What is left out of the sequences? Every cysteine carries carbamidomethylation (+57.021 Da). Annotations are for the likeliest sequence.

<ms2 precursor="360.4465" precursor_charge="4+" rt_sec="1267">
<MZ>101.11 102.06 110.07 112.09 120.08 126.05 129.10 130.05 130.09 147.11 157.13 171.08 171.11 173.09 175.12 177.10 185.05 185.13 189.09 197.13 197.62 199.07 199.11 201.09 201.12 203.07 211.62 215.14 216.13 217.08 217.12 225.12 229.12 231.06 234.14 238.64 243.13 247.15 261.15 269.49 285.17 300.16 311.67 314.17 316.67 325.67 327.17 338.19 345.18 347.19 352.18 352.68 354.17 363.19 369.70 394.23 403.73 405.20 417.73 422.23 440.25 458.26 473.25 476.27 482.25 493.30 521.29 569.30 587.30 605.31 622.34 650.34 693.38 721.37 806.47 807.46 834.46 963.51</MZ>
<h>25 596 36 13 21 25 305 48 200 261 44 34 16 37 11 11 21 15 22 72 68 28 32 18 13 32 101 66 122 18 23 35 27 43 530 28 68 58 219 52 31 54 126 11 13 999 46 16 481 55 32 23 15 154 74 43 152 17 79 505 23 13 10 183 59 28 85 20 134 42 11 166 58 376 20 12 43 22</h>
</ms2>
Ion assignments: y1 (147.11), y2 (234.14), y3 (363.19), y4 (476.27), y4++ (238.64), y5 (605.31), b2 (285.17), b3 (422.23), b3++ (211.62), b4 (521.29), b4++ (261.15), b5 (650.34), b5++ (325.67), b6 (721.37), b7 (834.46), b7++ (417.73), b8 (963.51), b8++ (482.25), y1-H2O (129.10), y1-NH3 (130.09), y2-H2O (216.13), y2-NH3 (217.12), y3-H2O (345.18), y3-H2O++ (173.09), y4-H2O (458.26), y5-H2O (587.30), y10-NH3++ (569.30), b3-NH3 (405.20), b5-H2O++ (316.67), b6-H2O++ (352.18), b6-NH3++ (352.68), b8-H2O++ (473.25), a3 (394.23), a4 (493.30), a5 (622.34), a6 (693.38), a7 (806.47), internal AI-CO (157.13), internal AI (185.13), internal ES-CO (189.09), internal ES-H2O (199.07), internal EA (201.09), internal VE-CO (201.12), internal IE-CO (215.14), internal ES (217.08), internal IE-H2O (225.12), internal VE (229.12), internal IE (243.13), internal VEA (300.16), internal EAI (314.17), Imm-K (101.11), Imm-E (102.06), Imm-H (110.07), Imm-R-NH3 (112.09)
First choice: RQHVEAIELESK (very high)
Modifications: none
Calculated mass: 1437.7576 Da
Matched intensity: 86%
Bond coverage: 10 of 11
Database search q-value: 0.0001
Measured neutral mass: 1437.757 Da
Order not shown by the fragments: R1-Q2

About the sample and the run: Origin (species): Mus musculus. Proximity labelling study identifying proteins near mitofusin 2: biotinylated proteins from mouse B16F10 melanoma cells stably expressing TurboID-MFN2 were enriched on streptavidin beads and analysed by proteomics. Sample details: strain: B16F10; material: cells; genotype: stable expression of TurboID-MFN2; extract: streptavidin pull-down of biotinylated proteins. Digested with trypsin. How were the spectra acquired? On Q Exactive, using HCD.